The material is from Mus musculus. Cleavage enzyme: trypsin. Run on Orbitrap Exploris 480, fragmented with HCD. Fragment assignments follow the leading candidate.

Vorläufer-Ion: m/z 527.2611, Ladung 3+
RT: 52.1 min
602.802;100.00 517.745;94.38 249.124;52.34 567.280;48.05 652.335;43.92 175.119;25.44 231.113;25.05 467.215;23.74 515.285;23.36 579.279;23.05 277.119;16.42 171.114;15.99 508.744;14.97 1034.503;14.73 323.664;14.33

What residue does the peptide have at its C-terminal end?
Arginine (R).

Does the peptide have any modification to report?
No, none.

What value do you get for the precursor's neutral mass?
1578.761 Da, where the mass equals 3 times (m/z − 1.00728).

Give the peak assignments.
175.119 y1 +R, 323.664 y5(2+), 467.215 y8(2+) +GTE, 1034.503 y9 +T, 517.745 y9(2+), 567.280 y10(2+) +V, 602.802 y11(2+) +A, 652.335 y12(2+) +V, 277.119 b2 +EF, 508.744 y9-H2O(2+), 249.124 a2, 171.114 internal VA

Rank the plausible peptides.
EFVAVTGTEEDRAR - almost certain, 99%

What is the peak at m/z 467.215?
The ion observed at m/z 467.215 is y8(2+). It represents the last 8 residues (GTEEDRAR), charge 2+.

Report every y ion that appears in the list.
y1, y5, y8, y9, y10, y11 and y12.